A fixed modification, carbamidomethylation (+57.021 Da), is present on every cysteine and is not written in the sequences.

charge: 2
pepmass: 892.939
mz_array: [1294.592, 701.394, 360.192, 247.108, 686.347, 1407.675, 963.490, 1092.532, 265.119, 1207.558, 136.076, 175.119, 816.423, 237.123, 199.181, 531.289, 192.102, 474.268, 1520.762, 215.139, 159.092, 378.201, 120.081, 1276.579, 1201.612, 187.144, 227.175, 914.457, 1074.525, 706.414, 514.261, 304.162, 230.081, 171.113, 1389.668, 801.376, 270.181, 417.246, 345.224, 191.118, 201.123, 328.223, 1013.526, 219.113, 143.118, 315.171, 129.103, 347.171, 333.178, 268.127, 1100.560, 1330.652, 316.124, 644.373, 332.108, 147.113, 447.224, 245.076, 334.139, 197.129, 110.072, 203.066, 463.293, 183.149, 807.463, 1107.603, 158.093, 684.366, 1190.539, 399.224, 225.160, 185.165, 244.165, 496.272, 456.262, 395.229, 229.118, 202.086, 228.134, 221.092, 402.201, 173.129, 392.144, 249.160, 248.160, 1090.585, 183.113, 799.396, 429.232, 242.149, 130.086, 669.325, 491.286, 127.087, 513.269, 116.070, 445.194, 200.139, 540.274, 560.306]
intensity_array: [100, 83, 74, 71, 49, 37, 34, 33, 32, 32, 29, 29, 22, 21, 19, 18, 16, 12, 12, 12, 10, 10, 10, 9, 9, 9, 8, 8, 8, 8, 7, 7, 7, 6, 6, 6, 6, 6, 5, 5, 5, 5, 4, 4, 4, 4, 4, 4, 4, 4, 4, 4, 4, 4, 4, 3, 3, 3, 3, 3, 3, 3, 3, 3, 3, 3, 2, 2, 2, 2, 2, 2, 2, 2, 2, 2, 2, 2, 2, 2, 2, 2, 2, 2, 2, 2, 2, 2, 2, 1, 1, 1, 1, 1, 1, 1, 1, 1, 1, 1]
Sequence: YTLLSDEFDGINLER - 99%
Modifications: none
Chemical formula: C79H121N19O28
Share of listed intensity explained: 77%
Bond coverage: 13 of 14
Measured neutral mass: 1783.863 Da
Peak assignments:
* 175.119 = y1 +R
* 304.162 = y2 +E
* 417.246 = y3 +L
* 531.289 = y4 +N
* 644.373 = y5 +I
* 701.394 = y6 +G
* 816.423 = y7 +D
* 963.490 = y8 +F
* 1092.532 = y9 +E
* 1207.558 = y10 +D
* 1294.592 = y11 +S
* 1407.675 = y12 +L
* 1520.762 = y13 +L
* 265.119 = b2 +YT
* 378.201 = b3 +L
* 491.286 = b4 +L
* 158.093 = y1-17
* 514.261 = y4-17
* 684.366 = y6-17
* 799.396 = y7-17
* 1074.525 = y9-18
* 1190.539 = y10-17
* 1276.579 = y11-18
* 1389.668 = y12-18
* 247.108 = b2-18
* 360.192 = b3-18
* 560.306 = b5-18
* 237.123 = a2
* 463.293 = a4
* 143.118 = int. GI-28
* 171.113 = int. GI
* 173.129 = int. LS-28
* 183.113 = int. LS-18
* 187.144 = int. TL-28
* 197.129 = int. TL-18
* 199.181 = int. LL-28
* 200.139 = int. IN-28
* 201.123 = int. LS
* 203.066 = int. SD
* 215.139 = int. TL
* 227.175 = int. LL
* 228.134 = int. IN
* 245.076 = int. DE
* 328.223 = int. TLL
* 332.108 = int. SDE
* 392.144 = int. DEF
* 429.232 = int. LLSD
* 445.194 = int. LSDE
* 120.081 = imm. F
* 136.076 = imm. Y

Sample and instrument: Species listed for the study: Spodoptera frugiperda and Trichoplusia ni. Sample details: strain: Sf21; material: cells; extract: tryptic peptides, high pH reversed-phase prefractionated; method: MaxQuant Andromeda peak list, HCD FTMS. The protease used was trypsin. Fragment m/z values are singly charged equivalents where a charge could be assigned, and as recorded otherwise.